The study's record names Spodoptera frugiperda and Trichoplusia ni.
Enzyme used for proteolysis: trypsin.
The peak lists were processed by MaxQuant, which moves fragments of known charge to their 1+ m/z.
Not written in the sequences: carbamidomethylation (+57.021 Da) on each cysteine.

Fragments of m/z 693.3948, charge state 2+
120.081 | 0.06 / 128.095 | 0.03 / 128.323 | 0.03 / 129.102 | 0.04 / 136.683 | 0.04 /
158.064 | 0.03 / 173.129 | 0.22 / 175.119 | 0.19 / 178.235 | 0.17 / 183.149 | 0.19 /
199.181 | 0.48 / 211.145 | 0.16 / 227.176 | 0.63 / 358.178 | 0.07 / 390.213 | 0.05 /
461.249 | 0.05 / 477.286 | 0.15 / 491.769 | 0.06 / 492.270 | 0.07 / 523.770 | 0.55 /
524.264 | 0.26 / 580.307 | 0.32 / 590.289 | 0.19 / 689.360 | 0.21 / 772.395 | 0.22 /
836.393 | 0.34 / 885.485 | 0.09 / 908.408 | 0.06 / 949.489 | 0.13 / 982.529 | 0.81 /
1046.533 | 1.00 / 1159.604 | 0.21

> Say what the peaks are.
y(1)+ at 175.12, int LP-CO at 183.15, a(2)+ at 199.18, int LP at 211.15, b(2)+ at 227.18, int PLM(ox) at 358.18, y(4)+ at 461.25, y(9)-CH4SO++ at 491.77, y(9)-CH4SO++ iso1 at 492.27, y(9)++ at 523.77, y(10)++ at 580.31, y(5)+ at 590.29, y(6)+ at 689.36, y(7)-CH4SO+ at 772.40, y(7)+ at 836.39, y(8)-CH4SO+ at 885.49, y(8)+ at 949.49, y(9)-CH4SO+ at 982.53, y(9)+ at 1046.53, y(10)+ at 1159.60

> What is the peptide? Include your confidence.
LILPLM(ox)VESAQR
ID confidence: 0.99

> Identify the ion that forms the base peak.
Ion y(9)+ is the peak at m/z 1046.533: the last 9 residues (PLMVESAQR), charge 1+.

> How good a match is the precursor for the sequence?
Computed m/z 693.3947, giving +0.2 ppm error.

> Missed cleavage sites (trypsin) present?
There are none.